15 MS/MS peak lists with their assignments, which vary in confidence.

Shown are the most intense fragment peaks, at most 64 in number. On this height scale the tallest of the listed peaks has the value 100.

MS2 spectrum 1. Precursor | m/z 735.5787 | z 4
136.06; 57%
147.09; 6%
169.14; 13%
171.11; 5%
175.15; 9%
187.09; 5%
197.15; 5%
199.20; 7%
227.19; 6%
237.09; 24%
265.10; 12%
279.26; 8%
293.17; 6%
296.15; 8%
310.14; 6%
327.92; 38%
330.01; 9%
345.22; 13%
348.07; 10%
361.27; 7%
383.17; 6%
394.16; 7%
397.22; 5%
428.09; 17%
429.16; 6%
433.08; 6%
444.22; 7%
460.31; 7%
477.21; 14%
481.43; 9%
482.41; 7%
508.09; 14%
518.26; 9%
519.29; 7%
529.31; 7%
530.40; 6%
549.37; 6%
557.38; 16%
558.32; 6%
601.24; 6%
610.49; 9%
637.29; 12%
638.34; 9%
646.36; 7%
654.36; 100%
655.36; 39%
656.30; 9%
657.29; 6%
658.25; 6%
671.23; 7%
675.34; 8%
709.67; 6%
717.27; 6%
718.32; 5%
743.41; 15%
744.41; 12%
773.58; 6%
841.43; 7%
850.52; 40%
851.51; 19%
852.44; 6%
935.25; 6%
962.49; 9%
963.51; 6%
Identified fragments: -
Likeliest peptide: no reliable match
Measured neutral mass: 2938.286 Da

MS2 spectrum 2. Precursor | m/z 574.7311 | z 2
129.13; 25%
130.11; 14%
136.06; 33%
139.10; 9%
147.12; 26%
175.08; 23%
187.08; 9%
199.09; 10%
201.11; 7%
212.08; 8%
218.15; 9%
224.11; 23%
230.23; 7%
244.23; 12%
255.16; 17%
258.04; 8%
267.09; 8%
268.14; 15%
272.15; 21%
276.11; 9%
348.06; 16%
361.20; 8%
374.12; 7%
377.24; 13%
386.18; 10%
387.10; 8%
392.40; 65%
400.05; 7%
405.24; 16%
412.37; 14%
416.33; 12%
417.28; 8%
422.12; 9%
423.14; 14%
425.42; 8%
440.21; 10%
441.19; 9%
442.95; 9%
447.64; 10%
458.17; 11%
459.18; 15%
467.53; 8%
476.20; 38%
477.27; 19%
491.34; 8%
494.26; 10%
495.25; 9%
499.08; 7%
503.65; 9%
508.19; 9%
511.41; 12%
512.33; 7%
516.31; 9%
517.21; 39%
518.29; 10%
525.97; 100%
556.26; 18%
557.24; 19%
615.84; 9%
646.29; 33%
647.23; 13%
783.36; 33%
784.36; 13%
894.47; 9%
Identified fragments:
175.08	y(1)
272.15	y(2)
386.18	y(3)
517.21	y(4)
646.29	y(5)
783.36	y(6)
392.40	y(6)++
491.34	y(8)++
255.16	y(2)-NH3
268.14	b(3)-H3PO4
348.06	b(3)-H2O
405.24	b(4)-H3PO4
525.97	precursor-H3PO4++
518.29	y(4) 13C
647.23	y(5) 13C
784.36	y(6) 13C
Likeliest peptide: S(ph)PTHEMNPR
Posterior probability: 98%
Close rivals: none close
Mods: phosphorylation on S1
Measured neutral mass: 1147.448 Da

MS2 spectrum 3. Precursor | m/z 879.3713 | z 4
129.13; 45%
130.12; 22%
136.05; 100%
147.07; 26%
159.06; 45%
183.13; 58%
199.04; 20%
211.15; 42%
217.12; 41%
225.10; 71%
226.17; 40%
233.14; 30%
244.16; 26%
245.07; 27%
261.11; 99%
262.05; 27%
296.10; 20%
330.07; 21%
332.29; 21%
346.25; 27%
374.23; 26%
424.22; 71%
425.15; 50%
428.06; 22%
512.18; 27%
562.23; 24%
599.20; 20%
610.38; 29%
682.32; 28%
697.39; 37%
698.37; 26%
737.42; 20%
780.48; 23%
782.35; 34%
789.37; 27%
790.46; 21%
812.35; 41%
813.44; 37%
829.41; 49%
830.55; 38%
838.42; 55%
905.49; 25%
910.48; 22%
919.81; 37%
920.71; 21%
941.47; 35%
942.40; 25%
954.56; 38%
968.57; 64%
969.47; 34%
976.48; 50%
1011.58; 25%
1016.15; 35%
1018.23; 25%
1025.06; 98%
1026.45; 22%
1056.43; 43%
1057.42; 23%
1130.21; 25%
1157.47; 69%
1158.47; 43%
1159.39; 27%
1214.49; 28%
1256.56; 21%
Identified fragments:
147.07	y(1)
261.11	y(2)
424.22	y(3)
610.38	y(4)
697.39	y(5)
812.35	y(6)
941.47	y(7)
1056.43	y(8)
1157.47	y(9)
1256.56	y(10)
225.10	b(2)
296.10	b(3)
512.18	b(5)
599.20	b(6)
838.42	b(15)++
968.57	b(17)++
1025.06	b(18)++
1130.21	b(20)++
129.13	y(1)-H2O
244.16	y(2)-NH3
682.32	b(7)-H2O
1214.49	b(12)-H3PO4
789.37	b(15)-H3PO4++
829.41	b(15)-H2O++
136.05	Y immonium
159.06	W immonium
942.40	y(7) 13C
1057.42	y(8) 13C
1158.47	y(9) 13C
Likeliest peptide: HSAESSTS(ph)EDNSPEHPYLPLVTDEDSWYNK
Posterior probability: 35%
Close rivals: HSAESSTSEDNS(ph)PEHPYLPLVTDEDSWYNK, probability 30%; HSAESST(ph)SEDNSPEHPYLPLVTDEDSWYNK, probability 20%; HSAESS(ph)TSEDNSPEHPYLPLVTDEDSWYNK, probability 10%
These differ only in where the modification sits.
Measured neutral mass: 3513.456 Da

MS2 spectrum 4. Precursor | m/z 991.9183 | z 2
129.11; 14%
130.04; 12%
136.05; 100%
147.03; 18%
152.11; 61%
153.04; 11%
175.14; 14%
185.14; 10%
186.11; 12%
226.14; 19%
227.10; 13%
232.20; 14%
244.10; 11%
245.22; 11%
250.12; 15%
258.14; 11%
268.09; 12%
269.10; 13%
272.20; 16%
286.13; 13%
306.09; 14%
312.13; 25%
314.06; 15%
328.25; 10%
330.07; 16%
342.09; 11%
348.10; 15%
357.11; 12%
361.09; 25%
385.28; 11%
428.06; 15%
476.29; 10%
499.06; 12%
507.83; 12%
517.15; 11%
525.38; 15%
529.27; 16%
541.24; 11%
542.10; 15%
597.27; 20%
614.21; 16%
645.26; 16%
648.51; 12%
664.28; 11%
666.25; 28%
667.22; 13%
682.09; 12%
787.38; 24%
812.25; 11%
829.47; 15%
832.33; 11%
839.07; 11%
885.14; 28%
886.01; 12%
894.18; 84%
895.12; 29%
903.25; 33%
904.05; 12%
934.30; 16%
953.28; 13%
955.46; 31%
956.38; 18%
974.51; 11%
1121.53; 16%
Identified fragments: -
Likeliest peptide: unknown
Measured neutral mass: 1981.822 Da

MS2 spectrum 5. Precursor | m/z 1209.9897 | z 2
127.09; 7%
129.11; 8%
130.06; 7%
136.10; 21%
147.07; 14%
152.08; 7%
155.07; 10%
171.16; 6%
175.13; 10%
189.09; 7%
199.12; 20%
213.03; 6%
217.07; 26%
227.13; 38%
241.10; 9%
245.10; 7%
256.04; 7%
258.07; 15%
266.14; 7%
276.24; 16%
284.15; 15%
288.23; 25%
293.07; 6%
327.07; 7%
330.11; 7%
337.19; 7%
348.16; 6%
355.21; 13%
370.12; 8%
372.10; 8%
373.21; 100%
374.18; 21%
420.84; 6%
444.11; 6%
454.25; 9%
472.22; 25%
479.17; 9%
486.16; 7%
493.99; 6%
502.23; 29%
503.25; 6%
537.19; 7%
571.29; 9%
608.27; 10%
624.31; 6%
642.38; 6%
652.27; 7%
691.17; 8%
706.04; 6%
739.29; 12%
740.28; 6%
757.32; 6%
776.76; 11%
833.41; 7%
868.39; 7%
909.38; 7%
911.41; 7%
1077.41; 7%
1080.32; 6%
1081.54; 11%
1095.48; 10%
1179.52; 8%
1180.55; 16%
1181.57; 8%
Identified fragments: -
Likeliest peptide: no peptide assigned
Measured neutral mass: 2417.965 Da

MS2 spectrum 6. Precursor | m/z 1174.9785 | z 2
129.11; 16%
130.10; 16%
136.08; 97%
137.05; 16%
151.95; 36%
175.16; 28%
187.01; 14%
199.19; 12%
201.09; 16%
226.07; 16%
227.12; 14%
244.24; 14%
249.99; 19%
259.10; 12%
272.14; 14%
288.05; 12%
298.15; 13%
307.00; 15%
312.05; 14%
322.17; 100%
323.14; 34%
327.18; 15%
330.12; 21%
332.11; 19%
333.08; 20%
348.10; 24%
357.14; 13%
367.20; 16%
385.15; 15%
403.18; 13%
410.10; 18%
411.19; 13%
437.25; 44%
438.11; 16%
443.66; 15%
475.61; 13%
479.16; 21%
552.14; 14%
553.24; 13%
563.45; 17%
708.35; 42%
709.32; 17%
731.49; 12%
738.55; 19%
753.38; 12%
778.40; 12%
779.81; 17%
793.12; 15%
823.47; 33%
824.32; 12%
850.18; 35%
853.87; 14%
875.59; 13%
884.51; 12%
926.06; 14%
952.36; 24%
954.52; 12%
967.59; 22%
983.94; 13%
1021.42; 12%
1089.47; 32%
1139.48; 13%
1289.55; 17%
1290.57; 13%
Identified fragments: -
Likeliest peptide: no peptide assigned
Measured neutral mass: 2347.942 Da

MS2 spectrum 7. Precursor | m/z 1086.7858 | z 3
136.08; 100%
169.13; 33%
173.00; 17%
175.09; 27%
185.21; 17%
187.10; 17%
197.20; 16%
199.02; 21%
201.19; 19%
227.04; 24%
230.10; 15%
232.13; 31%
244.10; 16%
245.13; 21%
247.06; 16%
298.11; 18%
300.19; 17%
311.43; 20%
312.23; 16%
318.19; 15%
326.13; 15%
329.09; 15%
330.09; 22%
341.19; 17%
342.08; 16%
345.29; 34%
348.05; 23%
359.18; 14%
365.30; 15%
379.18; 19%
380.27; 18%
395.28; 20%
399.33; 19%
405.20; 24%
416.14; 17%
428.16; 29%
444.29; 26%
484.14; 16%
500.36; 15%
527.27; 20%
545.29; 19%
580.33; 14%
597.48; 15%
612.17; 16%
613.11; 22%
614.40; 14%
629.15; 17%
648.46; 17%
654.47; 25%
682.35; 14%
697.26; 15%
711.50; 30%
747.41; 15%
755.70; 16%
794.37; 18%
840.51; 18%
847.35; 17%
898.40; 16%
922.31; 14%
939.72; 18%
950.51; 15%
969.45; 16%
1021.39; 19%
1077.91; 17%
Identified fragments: -
Likeliest peptide: no reliable match
Measured neutral mass: 3257.336 Da

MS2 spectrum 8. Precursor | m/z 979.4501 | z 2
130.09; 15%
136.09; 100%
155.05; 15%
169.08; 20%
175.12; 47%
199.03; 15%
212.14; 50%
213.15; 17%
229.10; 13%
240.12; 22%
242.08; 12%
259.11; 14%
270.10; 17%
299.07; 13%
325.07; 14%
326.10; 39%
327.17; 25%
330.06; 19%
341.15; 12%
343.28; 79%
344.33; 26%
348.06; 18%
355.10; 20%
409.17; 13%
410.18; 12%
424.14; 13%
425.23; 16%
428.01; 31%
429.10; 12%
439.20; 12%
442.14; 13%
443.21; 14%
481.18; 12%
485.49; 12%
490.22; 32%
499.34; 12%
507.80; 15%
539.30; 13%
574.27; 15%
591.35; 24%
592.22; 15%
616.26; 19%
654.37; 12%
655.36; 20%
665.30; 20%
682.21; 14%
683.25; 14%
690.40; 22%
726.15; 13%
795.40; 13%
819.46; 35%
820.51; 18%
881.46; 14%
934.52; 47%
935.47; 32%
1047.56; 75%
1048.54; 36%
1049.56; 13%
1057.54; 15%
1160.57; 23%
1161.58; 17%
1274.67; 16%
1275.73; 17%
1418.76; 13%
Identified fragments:
175.12	y(1)
343.28	y(3)
490.22	y(4)
591.35	y(5)
690.40	y(6)
819.46	y(7)
934.52	y(8)
1047.56	y(9)
1160.57	y(10)
1274.67	y(11)
1418.76	y(13)
425.23	b(4)
229.10	y(2)-NH3
574.27	y(5)-NH3
240.12	b(3)-H2O
442.14	b(5)-H3PO4
499.34	b(6)-H3PO4
820.51	y(7) 13C
935.47	y(8) 13C
1048.54	y(9) 13C
1161.58	y(10) 13C
Likeliest peptide: GSIS(ph)DGSNILDEVTFPAR
Posterior probability: 50%
Close rivals: GS(ph)ISDGSNILDEVTFPAR, probability 45%
These differ only in where the modification sits.
Measured neutral mass: 1956.886 Da

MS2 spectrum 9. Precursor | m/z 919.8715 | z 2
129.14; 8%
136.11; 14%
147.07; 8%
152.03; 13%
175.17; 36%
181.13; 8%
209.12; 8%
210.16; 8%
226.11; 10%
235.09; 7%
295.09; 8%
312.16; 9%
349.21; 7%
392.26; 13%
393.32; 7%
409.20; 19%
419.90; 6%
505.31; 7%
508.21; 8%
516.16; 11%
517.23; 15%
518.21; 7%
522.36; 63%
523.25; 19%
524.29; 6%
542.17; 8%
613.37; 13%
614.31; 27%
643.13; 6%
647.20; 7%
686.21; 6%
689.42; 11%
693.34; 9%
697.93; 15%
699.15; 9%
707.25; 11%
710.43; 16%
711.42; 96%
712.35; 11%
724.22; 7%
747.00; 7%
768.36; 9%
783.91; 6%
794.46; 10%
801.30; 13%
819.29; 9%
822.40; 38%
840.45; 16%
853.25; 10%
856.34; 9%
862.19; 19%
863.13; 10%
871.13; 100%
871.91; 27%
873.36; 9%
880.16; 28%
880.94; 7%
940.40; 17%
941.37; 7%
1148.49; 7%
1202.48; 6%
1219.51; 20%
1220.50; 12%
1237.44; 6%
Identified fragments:
175.17	y(1)
312.16	y(2)
409.20	y(3)
522.36	y(4)
724.22	y(6)
853.25	y(7)
747.00	y(13)++
819.29	b(9)
1202.48	b(12)
295.09	y(2)-NH3
392.26	y(3)-NH3
505.31	y(4)-NH3
697.93	y(13)-H3PO4++
542.17	b(6)-H2O
686.21	b(8)-H2O
801.30	b(9)-H2O
1219.51	b(13)-H3PO4
783.91	b(16)-H3PO4++
871.13	precursor-H3PO4++
523.25	y(4) 13C
1220.50	b(13)-H3PO4 13C
Likeliest peptide: GSSDGRGSDS(ph)ESDLPHR
Posterior probability: 80%
Close rivals: GSSDGRGS(ph)DSESDLPHR, probability 15%
These differ only in where the modification sits.
Measured neutral mass: 1837.728 Da

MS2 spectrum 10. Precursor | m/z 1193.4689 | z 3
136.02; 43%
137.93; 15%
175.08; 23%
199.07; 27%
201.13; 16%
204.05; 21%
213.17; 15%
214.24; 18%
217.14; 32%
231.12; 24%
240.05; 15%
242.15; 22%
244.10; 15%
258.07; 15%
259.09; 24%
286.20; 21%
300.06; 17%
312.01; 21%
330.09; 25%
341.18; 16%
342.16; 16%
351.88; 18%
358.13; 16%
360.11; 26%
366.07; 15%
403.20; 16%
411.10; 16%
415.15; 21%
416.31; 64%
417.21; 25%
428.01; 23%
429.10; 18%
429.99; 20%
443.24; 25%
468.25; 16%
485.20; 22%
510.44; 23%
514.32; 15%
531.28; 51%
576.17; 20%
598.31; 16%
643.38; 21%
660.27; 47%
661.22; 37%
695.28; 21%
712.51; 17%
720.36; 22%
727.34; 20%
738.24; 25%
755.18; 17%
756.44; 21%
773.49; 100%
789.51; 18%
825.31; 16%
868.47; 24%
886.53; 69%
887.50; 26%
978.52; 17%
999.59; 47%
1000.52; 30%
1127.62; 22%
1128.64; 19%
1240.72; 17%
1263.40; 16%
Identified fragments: -
Likeliest peptide: no peptide assigned
Measured neutral mass: 3577.385 Da

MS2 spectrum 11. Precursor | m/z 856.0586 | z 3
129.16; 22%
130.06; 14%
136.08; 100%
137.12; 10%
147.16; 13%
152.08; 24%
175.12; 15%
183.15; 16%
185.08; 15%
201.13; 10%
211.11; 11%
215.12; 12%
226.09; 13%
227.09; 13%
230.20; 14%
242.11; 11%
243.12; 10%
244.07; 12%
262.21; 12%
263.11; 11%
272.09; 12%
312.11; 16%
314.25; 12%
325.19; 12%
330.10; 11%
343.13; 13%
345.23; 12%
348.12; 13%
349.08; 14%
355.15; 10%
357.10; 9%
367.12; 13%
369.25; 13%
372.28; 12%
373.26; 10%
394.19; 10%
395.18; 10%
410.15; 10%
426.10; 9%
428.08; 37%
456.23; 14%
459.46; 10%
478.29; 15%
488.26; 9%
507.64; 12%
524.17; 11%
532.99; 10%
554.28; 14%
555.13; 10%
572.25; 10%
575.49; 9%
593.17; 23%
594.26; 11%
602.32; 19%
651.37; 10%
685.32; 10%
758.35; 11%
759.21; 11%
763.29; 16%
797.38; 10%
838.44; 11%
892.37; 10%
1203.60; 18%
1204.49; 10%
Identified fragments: -
Likeliest peptide: not identified
Measured neutral mass: 2565.154 Da

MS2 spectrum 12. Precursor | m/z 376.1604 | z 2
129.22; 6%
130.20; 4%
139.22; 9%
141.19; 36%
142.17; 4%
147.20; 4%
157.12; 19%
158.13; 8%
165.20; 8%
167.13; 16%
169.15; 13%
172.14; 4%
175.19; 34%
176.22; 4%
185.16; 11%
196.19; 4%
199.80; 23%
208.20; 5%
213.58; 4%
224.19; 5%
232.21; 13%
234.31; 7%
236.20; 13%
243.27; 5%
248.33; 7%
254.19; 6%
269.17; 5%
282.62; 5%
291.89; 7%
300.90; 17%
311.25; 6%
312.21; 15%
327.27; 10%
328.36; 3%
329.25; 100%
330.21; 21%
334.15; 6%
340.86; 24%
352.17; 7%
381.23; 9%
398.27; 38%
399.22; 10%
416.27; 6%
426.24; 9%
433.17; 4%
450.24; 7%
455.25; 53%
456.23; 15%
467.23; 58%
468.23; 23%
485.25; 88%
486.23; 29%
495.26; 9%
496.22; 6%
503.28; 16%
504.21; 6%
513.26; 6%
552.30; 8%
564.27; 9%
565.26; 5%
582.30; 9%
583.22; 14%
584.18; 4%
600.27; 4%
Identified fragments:
175.19	y(1)
232.21	y(2)
329.25	y(3)
583.22	y(5)
340.86	y(6)++
169.15	b(2)
157.12	y(1)-H2O
311.25	y(3)-H2O
312.21	y(3)-NH3
398.27	y(4)-H3PO4
199.80	y(4)-H3PO4++
485.25	y(5)-H3PO4
582.30	y(6)-H3PO4
141.19	a(2)
327.27	precursor-H3PO4++
399.22	y(4)-H3PO4 13C
486.23	y(5)-H3PO4 13C
584.18	y(5) 13C
Likeliest peptide: APSS(ph)PGR
Posterior probability: 85%
Close rivals: APS(ph)SPGR, probability 15%
These differ only in where the modification sits.
Mods: phosphorylation on S4
Measured neutral mass: 750.306 Da

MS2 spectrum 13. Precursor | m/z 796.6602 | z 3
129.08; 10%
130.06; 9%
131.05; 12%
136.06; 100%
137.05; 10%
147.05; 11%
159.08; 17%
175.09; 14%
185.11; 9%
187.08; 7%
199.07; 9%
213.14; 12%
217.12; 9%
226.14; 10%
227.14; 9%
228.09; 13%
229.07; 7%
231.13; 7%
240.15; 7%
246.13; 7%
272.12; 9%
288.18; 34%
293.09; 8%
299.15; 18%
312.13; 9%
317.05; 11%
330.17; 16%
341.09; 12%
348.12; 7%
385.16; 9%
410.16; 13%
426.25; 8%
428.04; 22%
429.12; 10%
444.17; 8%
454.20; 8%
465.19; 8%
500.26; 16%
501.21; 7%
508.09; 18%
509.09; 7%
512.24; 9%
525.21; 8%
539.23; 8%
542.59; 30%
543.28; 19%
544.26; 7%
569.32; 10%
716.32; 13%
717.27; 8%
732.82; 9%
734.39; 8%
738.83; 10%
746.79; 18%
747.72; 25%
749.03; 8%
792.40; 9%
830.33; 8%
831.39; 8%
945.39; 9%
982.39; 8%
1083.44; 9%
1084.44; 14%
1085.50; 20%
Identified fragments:
175.09	y(1)
288.18	y(2)
500.26	y(4)
465.19	y(7)++
159.08	b(2)
246.13	b(3)
317.05	b(4)
385.16	y(3)-H2O
569.32	y(5)-H3PO4
716.32	y(6)-H3PO4
830.33	y(7)-H3PO4
945.39	y(8)-H3PO4
228.09	b(3)-H2O
299.15	b(4)-H2O
738.83	b(16)-H3PO4++
131.05	a(2)
717.27	y(6)-H3PO4 13C
Likeliest peptide: SASAISSDSIS(ph)TSADNFS(ph)PDLR
Posterior probability: 25%
Close rivals: SASAISSDSISTS(ph)ADNFS(ph)PDLR, probability 20%; SASAISS(ph)DSISTSADNFS(ph)PDLR, probability 20%; SASAISSDS(ph)ISTSADNFS(ph)PDLR, probability 20%
These differ only in where the modification sits.
Measured neutral mass: 2386.959 Da

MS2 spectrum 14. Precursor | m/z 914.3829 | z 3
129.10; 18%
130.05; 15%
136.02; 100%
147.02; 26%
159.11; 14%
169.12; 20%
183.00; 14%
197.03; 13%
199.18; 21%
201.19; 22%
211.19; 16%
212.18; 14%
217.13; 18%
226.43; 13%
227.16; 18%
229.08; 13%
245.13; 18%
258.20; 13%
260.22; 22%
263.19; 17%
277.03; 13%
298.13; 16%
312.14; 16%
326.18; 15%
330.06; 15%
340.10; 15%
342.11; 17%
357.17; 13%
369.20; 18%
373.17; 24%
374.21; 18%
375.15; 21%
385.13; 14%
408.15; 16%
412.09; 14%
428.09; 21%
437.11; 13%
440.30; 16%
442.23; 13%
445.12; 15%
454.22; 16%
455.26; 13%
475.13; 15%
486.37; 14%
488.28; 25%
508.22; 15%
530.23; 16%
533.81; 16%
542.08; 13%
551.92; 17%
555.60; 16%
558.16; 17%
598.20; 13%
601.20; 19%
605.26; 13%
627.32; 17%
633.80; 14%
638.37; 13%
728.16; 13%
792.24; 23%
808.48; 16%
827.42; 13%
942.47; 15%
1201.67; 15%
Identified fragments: -
Likeliest peptide: no peptide assigned
Measured neutral mass: 2740.127 Da

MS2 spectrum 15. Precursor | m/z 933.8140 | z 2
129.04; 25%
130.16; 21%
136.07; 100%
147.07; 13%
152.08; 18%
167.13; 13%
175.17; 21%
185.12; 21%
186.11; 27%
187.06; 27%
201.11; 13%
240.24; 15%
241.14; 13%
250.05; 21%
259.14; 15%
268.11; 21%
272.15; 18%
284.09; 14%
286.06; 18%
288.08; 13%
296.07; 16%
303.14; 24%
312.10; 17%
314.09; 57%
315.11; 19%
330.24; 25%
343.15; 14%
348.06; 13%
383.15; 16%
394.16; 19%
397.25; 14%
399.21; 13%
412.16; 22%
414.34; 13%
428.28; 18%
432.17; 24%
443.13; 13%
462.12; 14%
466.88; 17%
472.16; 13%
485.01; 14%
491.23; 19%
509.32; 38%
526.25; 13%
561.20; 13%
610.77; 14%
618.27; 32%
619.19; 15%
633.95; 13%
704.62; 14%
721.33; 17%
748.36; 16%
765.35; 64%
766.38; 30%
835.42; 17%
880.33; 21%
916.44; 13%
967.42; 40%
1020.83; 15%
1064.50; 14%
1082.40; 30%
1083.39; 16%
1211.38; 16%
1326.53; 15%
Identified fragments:
175.17	y(1)
303.14	y(2)
432.17	y(3)
561.20	y(4)
618.27	y(5)
765.35	y(6)
880.33	y(7)
967.42	y(8)
1082.40	y(9)
1211.38	y(10)
1326.53	y(11)
412.16	b(3)
748.36	y(6)-NH3
185.12	b(2)-H3PO4
314.09	b(3)-H3PO4
443.13	b(4)-H3PO4
619.19	y(5) 13C
766.38	y(6) 13C
1083.39	y(9) 13C
Likeliest peptide: S(ph)DEEDEDSDFGEEQR
Posterior probability: 99%
Close rivals: none close
Mods: phosphorylation on S1
Measured neutral mass: 1865.613 Da

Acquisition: Biological source: Mus musculus. Instrument = Orbitrap Fusion Lumos. Fragment m/z values are accurate only to about 0.5.